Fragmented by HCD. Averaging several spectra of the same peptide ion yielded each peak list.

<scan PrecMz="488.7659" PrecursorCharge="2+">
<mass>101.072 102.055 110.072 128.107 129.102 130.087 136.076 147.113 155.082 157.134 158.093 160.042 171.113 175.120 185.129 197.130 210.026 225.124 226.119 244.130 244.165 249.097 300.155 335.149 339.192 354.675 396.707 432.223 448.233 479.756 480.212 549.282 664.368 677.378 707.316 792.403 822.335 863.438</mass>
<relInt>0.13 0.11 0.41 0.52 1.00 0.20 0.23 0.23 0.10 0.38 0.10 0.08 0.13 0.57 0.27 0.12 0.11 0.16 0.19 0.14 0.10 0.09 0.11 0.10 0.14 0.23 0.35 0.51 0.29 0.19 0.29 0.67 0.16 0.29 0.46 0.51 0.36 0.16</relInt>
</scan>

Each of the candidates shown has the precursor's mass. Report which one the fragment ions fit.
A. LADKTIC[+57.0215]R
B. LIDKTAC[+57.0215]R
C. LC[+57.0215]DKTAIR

The peptide is LADKTIC[+57.0215]R (A).

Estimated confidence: 99%
Ion assignments: 175.120 is y1+; 335.149 is y2+; 448.233 is y3+; 549.282 is y4+; 677.378 is y5+; 339.192 is y5++; 792.403 is y6+; 396.707 is y6++; 863.438 is y7+; 432.223 is y7++; 185.129 is b2+; 300.155 is b3+; 158.093 is y1-NH3+; 157.134 is a2+; 479.756 is prec-H2O++; 244.130 is int(DK)